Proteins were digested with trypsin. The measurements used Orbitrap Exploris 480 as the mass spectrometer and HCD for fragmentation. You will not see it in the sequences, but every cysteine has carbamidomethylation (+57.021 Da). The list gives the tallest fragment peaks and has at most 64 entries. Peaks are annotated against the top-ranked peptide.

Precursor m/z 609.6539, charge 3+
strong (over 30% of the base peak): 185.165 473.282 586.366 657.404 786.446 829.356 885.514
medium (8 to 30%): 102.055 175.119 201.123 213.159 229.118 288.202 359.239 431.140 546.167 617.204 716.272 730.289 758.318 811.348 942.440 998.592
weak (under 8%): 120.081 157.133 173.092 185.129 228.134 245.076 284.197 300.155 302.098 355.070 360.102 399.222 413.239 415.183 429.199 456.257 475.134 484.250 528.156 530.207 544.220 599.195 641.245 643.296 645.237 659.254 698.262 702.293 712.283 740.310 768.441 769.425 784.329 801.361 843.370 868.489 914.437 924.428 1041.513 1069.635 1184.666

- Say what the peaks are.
  175.119 y1, 288.202 y2, 359.239 y3, 473.282 y4, 586.366 y5, 657.404 y6, 786.446 y7, 885.514 y8, 998.592 y9, 1069.635 y10, 1184.666 y11, 213.159 b2, 284.197 b3, 399.222 b4, 643.296 b6, 758.318 b7, 829.356 b8, 942.440 b9, 1041.513 b10, 456.257 y4-NH3, 768.441 y7-H2O, 769.425 y7-NH3, 868.489 y8-NH3, 740.310 b7-H2O, 811.348 b8-H2O, 924.428 b9-H2O, 185.165 a2, 801.361 a8, 157.133 int(AI-CO), 185.129 int(AI), 201.123 int(VE-CO), 228.134 int(LN), 229.118 int(VE), 245.076 int(DE), 300.155 int(DAI), 302.098 int(ADD), 360.102 int(DDE), 413.239 int(AIVE), 429.199 int(EDAI), 431.140 int(ADDE), 475.134 int(DDED), 102.055 immonium E

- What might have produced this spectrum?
  IVADDEDAIVEALNALR [99%]